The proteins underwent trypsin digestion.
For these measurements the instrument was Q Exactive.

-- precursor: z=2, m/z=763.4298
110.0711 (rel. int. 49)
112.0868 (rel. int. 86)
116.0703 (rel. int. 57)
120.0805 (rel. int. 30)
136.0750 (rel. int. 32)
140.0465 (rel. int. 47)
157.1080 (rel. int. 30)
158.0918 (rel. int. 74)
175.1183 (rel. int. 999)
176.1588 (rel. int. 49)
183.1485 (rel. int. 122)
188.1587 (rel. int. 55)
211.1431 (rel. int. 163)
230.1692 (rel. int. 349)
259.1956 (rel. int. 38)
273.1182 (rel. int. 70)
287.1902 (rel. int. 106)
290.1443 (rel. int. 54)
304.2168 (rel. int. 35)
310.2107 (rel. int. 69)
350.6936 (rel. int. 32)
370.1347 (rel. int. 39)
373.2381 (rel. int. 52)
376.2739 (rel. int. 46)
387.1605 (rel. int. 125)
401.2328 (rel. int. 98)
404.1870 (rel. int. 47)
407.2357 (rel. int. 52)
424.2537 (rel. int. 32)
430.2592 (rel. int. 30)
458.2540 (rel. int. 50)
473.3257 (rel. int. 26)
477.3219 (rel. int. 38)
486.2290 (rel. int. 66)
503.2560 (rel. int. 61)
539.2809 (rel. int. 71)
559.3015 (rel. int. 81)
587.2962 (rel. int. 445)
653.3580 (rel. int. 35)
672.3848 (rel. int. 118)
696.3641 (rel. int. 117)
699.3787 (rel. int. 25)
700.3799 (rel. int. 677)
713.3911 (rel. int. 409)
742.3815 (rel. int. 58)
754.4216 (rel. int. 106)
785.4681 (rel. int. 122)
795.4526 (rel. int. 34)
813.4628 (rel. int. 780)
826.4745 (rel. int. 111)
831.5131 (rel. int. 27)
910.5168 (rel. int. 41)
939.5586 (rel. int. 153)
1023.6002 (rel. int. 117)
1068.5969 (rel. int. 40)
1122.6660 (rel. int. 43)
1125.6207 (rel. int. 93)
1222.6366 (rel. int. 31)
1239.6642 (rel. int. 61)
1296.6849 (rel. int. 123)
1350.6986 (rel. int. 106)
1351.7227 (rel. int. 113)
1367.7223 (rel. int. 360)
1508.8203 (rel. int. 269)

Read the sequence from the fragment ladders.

A precursor at m/z 763.4298 with charge 2+ means a neutral mass of 1524.845 Da.

The y series goes from the C-terminus, and its starting value is water plus a proton (19.018):
y1 175.1183: +156.1005 = R
y2 290.1443: +115.0260 = D
y3 404.1870: +114.0427 = N
y4 503.2560: +99.0690 = V
y6 713.3911: +210.1351 = a gap that could be L/I + P
y7 826.4745: +113.0834 = L/I
y8 939.5586: +113.0841 = L/I
y9 1068.5969: +129.0383 = E
y10 1125.6207: +57.0238 = G
y11 1239.6642: +114.0435 = N
Remaining mass between the last y ion and MH+: 286.19 = G with the terminal +229.16

Take a proton (1.007) as the start and read the b series from the N-terminus:
b1 287.1902: +286.1829 = G with the terminal +229.16
b2 401.2328: +114.0426 = N
b3 458.2540: +57.0212 = G
b4 587.2962: +129.0422 = E
b5 700.3799: +113.0837 = L/I
b6 813.4628: +113.0829 = L/I
b7 910.5168: +97.0540 = P
b8 1023.6002: +113.0834 = L/I
b9 1122.6660: +99.0658 = V
From the final b ion to the whole peptide (MH+ minus water): 385.18 = a gap, left open

This spectrum was matched to (tmt)-GNGELIPIVNDR, which has a computed mass of 1524.846 Da. The masses do not tell L from I, so that choice is not read from the ladders.

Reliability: very strong
Matched peaks: 112.09 immonium R-NH3 | 157.11 y1-H2O | 158.09 y1-NH3 | 175.12 y1 | 183.15 internal IP-CO | 211.14 internal IP | 230.17 tag ion | 259.20 a1 | 273.12 y2-NH3 | 287.19 b1 | 290.14 y2 | 310.21 internal PIV | 373.24 a2 | 387.16 y3-NH3 | 401.23 b2 | 404.19 y3 | 424.25 internal PIVN | 430.26 a3 | 458.25 b3 | 486.23 y4-NH3 | 503.26 y4 | 539.28 internal PIVND | 559.30 a4 | 587.30 b4 | 672.38 a5 | 696.36 y6-NH3 | 700.38 b5 | 713.39 y6 | 754.42 prec-H2O++ | 785.47 a6 | 795.45 b6-H2O | 813.46 b6 | 826.47 y7 | 910.52 b7 | 939.56 y8 | 1023.60 b8 | 1068.60 y9 | 1122.67 b9 | 1125.62 y10 | 1222.64 y11-NH3 | 1239.66 y11